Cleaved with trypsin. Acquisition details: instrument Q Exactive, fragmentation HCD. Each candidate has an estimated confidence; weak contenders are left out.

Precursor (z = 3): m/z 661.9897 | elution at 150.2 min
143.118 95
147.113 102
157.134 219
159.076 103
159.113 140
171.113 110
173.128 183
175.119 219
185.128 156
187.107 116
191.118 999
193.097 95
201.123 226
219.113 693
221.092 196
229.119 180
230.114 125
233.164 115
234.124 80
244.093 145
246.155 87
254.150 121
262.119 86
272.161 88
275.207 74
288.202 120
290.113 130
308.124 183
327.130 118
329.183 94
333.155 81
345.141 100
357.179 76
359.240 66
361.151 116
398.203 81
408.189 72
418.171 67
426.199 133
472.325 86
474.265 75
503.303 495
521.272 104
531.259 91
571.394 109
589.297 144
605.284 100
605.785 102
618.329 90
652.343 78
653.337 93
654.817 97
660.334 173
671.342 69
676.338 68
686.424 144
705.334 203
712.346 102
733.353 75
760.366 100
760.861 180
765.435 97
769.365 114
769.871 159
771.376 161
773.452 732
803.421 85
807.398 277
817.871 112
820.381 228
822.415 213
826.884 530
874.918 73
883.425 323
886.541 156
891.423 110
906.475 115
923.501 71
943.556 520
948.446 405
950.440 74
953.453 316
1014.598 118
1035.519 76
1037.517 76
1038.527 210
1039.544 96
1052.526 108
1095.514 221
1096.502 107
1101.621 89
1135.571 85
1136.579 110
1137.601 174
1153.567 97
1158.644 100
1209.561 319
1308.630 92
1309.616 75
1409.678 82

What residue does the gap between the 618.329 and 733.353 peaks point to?
The gap amounts to 115.024; the matching residue is aspartate (D) at residue mass 115.027.

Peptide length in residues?
Residues: 18.

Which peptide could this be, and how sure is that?
AFIDQTVNFGASDDPMKK [99%]

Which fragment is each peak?
y1+ at 147.113, a2+ at 191.118, b2+ at 219.113, y2+ at 275.207, internal DQT-H2O at 327.130, internal QTV at 329.183, internal DQT at 345.141, internal IDQ at 357.179, y4+ at 503.303, y11++ at 605.284, y11++ 13C at 605.785, y5+ at 618.329, y12++ at 654.817, b6+ at 676.338, y13++ at 705.334, y6+ at 733.353, y14-H2O++ at 760.366, y14-NH3++ at 760.861, y14++ at 769.365, y14++ 13C at 769.871, y15-H2O++ at 817.871, y7+ at 820.381, y15++ at 826.884, y16-NH3++ at 874.918, y16++ at 883.425, y8+ at 891.423, y9+ at 948.446, y10+ at 1095.514, y11+ at 1209.561, y12+ at 1308.630, y13+ at 1409.678

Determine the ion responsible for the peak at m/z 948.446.
The peak at m/z 948.446 is y9+: the last 9 residues (GASDDPMKK), charge 1+.